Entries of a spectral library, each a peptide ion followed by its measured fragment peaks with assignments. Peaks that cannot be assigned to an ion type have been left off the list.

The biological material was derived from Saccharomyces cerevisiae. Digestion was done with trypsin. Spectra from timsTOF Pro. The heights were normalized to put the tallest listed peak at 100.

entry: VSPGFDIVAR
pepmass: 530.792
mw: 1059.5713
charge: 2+
M/Z,Int.,ion
345.221,2,y(3)
389.178,1,int. SPGF
458.306,7,y(4)
573.333,14,y(5)
629.327,1,int. PGFDIV
720.401,14,y(6)
777.422,40,y(7)
874.476,100,y(8)
943.503,1,y(9)-H2O
961.508,11,y(9)
Est. probability: 0.99